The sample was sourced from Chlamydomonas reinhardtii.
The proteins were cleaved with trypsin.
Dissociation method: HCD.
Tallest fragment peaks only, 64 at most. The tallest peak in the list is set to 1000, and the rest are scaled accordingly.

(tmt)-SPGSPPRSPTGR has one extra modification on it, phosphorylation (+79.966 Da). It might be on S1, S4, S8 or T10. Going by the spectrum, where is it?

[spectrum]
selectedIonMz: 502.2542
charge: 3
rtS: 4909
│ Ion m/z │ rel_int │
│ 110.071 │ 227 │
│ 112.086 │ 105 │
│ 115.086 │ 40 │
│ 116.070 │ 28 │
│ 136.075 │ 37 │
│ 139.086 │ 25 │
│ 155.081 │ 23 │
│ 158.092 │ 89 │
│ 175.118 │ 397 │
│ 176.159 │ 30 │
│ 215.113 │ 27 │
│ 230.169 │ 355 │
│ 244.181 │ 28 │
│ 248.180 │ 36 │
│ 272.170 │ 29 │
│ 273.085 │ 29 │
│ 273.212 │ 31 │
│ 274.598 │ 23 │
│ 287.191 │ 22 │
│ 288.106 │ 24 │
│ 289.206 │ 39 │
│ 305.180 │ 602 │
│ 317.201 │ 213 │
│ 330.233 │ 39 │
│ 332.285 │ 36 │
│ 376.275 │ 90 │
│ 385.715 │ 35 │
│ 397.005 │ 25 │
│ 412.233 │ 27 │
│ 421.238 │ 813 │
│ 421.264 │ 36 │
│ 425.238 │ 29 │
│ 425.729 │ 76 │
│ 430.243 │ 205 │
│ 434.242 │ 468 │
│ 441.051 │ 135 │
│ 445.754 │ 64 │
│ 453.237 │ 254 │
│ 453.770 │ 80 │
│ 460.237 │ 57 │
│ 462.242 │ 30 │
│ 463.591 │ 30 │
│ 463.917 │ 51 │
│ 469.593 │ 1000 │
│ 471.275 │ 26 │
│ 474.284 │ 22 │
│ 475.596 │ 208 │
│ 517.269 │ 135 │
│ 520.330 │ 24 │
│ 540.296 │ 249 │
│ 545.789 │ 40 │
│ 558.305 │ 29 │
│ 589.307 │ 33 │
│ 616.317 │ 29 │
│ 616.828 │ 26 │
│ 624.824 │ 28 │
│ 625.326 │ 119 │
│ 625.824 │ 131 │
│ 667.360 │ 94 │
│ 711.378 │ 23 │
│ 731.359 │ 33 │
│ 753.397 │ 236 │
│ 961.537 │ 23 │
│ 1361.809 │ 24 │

ion(s): b1 at 317.201 and b3 at 471.275 | fits: S4 | does not fit: S1. For y7²⁺ at 385.715, y8²⁺ at 434.242 and y5 at 517.269, S4 gives a match and placement on S8 gives none. The observation of y4 at 430.243, y8²⁺ at 434.242 and y5 at 517.269 is consistent with S4 and inconsistent with T10. The answer is S4, corresponding to (tmt)-SPGS(ph)PPRSPTGR.

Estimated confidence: confident, 99%
Fragment matches: immonium R-NH3 = 112.086 | PG internal = 155.081 | y1-NH3 = 158.092 | y1 = 175.118 | y2-NH3 = 215.113 | intact tag = 230.169 | a1 = 289.206 | b1 = 317.201 | y7²⁺ = 385.715 | y4-H2O = 412.233 | y8-H2O²⁺ = 425.238 | y8-NH3²⁺ = 425.729 | y4 = 430.243 | y8²⁺ = 434.242 | b7-H3PO4²⁺ = 445.754 | parent-H3PO4³⁺ = 469.593 | b3 = 471.275 | y5 = 517.269 | b4-H3PO4 = 540.296 | y11-H3PO4²⁺ = 545.789 | b11-H3PO4²⁺ = 616.828 | y7-NH3 = 753.397